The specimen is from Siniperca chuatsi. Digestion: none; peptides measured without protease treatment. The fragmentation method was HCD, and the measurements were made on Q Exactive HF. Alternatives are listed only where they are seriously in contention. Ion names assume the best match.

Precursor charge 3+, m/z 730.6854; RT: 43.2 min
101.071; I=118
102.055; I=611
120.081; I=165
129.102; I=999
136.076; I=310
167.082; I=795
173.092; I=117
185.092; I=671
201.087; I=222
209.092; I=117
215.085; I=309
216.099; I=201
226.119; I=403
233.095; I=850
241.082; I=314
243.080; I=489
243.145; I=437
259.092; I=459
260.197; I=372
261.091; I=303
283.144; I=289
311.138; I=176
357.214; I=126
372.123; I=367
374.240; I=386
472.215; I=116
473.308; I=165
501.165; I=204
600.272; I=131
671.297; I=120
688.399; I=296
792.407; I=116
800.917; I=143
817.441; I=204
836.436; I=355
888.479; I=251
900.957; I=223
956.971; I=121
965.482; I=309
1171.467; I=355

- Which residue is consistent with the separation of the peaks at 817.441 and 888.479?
  A gap of 71.038 fits alanine (A), residue mass 71.037.

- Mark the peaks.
  y(2)	260.197
y(3)	374.240
y(4)	473.308
y(6)	688.399
y(7)	817.441
y(8)	888.479
y(14) 2+	800.917
y(15) 2+	836.436
y(16) 2+	900.957
y(17) 2+	965.482
b(2)	261.091
y(3)-NH3	357.214
y(14)-NH3 2+	792.407
y(17)-NH3 2+	956.971
b(2)-H2O	243.080
b(3)-H2O	372.123
b(4)-H2O	501.165
b(10)-H2O	1171.467
a(1)	102.055
a(2)	233.095
int. EA-CO	173.092
int. EA	201.087
int. SQ	216.099
int. EE-H2O	241.082
int. NK	243.145
int. EE	259.092
int. ERAD	472.215
Q immonium	101.071

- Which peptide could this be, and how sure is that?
  EMEEAQERADIAESQVNKL
ID confidence: 99%